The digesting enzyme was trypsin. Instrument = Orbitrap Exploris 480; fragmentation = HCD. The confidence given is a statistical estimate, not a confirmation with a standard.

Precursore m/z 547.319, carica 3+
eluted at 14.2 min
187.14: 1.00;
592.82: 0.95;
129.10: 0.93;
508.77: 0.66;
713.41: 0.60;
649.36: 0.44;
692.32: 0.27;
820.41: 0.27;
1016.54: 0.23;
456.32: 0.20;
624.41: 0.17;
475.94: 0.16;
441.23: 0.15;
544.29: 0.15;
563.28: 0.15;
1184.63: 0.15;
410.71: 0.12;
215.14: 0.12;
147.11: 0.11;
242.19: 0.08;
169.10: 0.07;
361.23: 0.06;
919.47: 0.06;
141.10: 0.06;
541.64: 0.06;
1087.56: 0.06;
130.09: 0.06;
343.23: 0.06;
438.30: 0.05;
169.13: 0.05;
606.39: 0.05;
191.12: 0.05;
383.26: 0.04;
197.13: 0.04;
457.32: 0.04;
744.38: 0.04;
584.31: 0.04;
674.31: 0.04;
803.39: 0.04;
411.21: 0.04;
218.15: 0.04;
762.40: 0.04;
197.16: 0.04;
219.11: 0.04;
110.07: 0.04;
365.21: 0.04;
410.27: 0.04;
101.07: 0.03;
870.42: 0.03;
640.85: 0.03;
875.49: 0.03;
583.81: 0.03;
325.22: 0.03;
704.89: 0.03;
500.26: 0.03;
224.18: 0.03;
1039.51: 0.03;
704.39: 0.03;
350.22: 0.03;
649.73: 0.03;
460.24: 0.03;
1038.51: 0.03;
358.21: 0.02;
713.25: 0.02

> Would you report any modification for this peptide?
No, there is none to report.

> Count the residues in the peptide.
Peptide length = 16 residues.

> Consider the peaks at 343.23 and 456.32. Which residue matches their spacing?
The observed gap, 113.09, agrees with the residue mass of leucine or isoleucine (L/I), 113.08.

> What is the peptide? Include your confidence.
TIKLPAPVKEGNSSAK (confidence 99%)

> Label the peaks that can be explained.
ion	m/z
y1-H2O	129.10
y1-NH3	130.09
PA-CO internal	141.10
y1	147.11
PA internal	169.10
a2	187.14
b2-H2O	197.13
b2	215.14
y2	218.15
IK internal	242.19
b3-H2O	325.22
b3	343.23
b7²⁺	361.23
y8²⁺	410.71
b4-H2O	438.30
b4	456.32
y14³⁺	475.94
y10-NH3²⁺	500.26
y10²⁺	508.77
precursor-NH3³⁺	541.64
y11²⁺	544.29
y6	563.28
y12-H2O²⁺	583.81
y12-NH3²⁺	584.31
y12²⁺	592.82
b6-H2O	606.39
b6	624.41
y13-NH3²⁺	640.85
y13²⁺	649.36
y7-H2O	674.31
y7	692.32
y14-H2O²⁺	704.39
y14-NH3²⁺	704.89
y14²⁺	713.41
y8-NH3	803.39
y8	820.41
y9	919.47
y10	1016.54
y11	1087.56
y12	1184.63